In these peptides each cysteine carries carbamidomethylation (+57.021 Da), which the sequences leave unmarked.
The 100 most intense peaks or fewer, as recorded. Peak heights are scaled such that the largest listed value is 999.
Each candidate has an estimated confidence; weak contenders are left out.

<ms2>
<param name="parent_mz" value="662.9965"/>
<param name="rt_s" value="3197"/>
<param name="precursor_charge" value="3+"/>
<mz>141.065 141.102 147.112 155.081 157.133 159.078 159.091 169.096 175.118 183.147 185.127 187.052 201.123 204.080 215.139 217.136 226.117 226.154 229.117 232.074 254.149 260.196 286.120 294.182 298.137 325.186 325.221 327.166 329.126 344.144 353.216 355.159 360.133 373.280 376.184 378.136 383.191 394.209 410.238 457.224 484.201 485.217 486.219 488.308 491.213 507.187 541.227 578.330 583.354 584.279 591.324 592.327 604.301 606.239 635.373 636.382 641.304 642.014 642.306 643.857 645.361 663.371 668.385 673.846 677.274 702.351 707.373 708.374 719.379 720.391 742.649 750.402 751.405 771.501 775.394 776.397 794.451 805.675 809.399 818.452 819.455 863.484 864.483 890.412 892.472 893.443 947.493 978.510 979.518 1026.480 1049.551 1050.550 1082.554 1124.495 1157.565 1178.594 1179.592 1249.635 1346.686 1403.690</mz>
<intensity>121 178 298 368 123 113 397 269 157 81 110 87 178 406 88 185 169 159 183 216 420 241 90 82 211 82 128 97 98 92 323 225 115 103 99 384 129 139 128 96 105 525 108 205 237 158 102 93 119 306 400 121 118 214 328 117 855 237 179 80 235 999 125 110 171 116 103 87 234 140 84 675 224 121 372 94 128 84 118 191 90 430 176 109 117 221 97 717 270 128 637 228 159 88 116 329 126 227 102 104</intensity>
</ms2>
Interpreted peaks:
y1 +K	147.112
y2 +I	260.196
y3 +I	373.280
y4 +D	488.308
y5 +F	635.373
y6 +D	750.402
y7 +I	863.484
y8 +D	978.510
y9 +A	1049.551
y10 +E	1178.594
y11 +A	1249.635
y12 +P	1346.686
y12++	673.846
y13 +G	1403.690
y13++	702.351
b2 +CA	232.074
b3 +P	329.126
b5 +GV	485.217
b6 +V	584.279
b7 +G	641.304
b9 +PA	809.399
b12 +EAD	1124.495
a2	204.080
a5	457.224
int. APG	226.117
int. PGV	254.149
int. PAE	298.137
int. APGV	325.186
int. DID	344.144
int. PGVV	353.216
int. GPAE	355.159
int. IDF	376.184
int. PGVVG	410.238
int. PAEAD	484.201
int. DIDF	491.213
b5 M+1	486.219
y5 M+1	636.382
b7 M+1	642.306
y6 M+1	751.405
y7 M+1	864.483
y8 M+1	979.518
y9 M+1	1050.550
y10 M+1	1179.592
Call: CAPGVVGPAEADIDFDIIK
Match probability: 0.90
Lower-ranked matches: none
Molecular formula: C88H139N21O29S
Precursor error: -4.6 ppm
Matched intensity: 53%
Cleavages seen: 16 of 18
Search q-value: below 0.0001
Source protein: Filamin C (FLNC, A0A8C0SKS1)
Location: 806-824
Taxon: Canis lupus
Neutral mass: 1985.968 Da

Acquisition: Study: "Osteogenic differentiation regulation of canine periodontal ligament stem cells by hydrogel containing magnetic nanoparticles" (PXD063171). The sample analysed here came from Canis lupus lupus. Conditions of this sample: material: periodontal ligament stem cells. For digestion, trypsin was used. Instrument of acquisition: Q Exactive.